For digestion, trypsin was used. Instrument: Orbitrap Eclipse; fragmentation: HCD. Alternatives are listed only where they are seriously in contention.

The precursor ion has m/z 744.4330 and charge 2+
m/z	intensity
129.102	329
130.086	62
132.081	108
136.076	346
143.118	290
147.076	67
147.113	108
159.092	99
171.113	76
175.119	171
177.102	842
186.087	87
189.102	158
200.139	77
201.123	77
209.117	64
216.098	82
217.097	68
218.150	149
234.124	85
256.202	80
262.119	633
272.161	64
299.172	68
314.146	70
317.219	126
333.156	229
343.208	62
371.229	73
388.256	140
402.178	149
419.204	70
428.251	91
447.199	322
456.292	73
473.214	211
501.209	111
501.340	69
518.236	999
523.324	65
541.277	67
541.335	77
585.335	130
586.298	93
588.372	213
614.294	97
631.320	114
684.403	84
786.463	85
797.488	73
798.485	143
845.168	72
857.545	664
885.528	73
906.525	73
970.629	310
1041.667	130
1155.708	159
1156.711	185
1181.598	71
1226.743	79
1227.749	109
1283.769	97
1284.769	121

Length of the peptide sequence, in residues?
It has 15 residues.

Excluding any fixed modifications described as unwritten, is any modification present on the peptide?
Yes, report carbamidomethylation on the N-terminus.

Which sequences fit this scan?
[Carbamidomethyl]-FGANAILGVSLAVAK
Confidence in the match: probable, 85%

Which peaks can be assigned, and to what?
- 147.113: y1 +K
- 218.150: y2 +A
- 317.219: y3 +V
- 388.256: y4 +A
- 501.340: y5 +L
- 588.372: y6 +S
- 857.545: y9 +LGV
- 970.629: y10 +I
- 1041.667: y11 +A
- 1155.708: y12 +N
- 1226.743: y13 +A
- 1283.769: y14 +G
- 262.119: b2 +[Carbamidomethyl]-FG
- 333.156: b3 +A
- 447.199: b4 +N
- 518.236: b5 +A
- 631.320: b6 +I
- 129.102: y1-H2O
- 130.086: y1-NH3
- 200.139: y2-H2O
- 201.123: y2-NH3
- 371.229: y4-NH3
- 501.209: b5-NH3
- 614.294: b6-NH3
- 177.102: a1
- 234.124: a2
- 419.204: a4
- 143.118: int LG-CO
- 171.113: int LG
- 186.087: int AN
- 272.161: int SLA
- 299.172: int NAI
- 314.146: int GANA
- 1156.711: y12+i
- 1227.749: y13+i
- 1284.769: y14+i

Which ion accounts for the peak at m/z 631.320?
m/z 631.320 corresponds to b6, i.e. the first 6 residues (FGANAI), charge 1+.

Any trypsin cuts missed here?
None.